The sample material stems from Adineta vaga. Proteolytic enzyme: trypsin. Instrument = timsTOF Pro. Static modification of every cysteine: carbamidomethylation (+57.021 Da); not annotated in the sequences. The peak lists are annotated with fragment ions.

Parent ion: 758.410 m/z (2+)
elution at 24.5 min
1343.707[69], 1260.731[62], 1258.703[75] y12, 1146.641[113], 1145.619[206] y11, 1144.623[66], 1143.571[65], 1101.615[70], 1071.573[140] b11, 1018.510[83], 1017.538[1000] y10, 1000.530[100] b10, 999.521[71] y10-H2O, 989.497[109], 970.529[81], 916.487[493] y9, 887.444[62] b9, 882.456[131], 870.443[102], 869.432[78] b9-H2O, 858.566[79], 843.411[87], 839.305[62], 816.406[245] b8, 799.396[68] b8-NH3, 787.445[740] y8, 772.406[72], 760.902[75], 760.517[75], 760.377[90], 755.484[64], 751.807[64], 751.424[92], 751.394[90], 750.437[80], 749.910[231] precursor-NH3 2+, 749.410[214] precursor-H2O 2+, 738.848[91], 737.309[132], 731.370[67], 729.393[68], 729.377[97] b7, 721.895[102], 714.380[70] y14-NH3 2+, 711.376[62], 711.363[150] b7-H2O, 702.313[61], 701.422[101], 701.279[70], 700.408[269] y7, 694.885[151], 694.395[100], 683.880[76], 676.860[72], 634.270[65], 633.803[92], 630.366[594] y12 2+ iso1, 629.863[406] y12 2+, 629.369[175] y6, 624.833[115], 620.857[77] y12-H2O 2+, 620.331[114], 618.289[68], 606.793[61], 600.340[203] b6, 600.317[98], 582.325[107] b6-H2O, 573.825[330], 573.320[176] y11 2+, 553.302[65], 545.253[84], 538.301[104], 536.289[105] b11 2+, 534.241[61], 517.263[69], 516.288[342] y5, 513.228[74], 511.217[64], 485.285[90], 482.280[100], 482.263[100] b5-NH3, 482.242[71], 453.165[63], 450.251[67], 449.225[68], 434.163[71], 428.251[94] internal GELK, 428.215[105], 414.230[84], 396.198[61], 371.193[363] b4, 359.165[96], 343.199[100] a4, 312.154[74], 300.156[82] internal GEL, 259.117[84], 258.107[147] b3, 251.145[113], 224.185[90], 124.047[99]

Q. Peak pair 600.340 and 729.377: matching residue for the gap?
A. Difference 129.037, in line with glutamate (E) (residue mass 129.043).

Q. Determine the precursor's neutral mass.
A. 1514.805 Da, from (m/z − 1.00728) × 2.

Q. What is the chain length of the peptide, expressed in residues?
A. It has 15 residues.

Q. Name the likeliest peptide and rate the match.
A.
- AGELKTESAIAAAQR 0.99

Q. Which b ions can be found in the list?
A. b3, b4, b6, b7, b8, b9, b10 and b11.

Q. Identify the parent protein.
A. HTH cro/C1-type domain-containing protein (EDS130_LOCUS4582, A0A813S8L6, Adineta ricciae), residues 27 to 41; the same sequence is also encoded elsewhere (other genes: 1).

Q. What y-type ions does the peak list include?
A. y5, y6, y7, y8, y9, y10, y11 and y12.

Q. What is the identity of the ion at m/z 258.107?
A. Ion: b3. m/z: 258.107. Corresponds to the first 3 residues (AGE), charge 1+.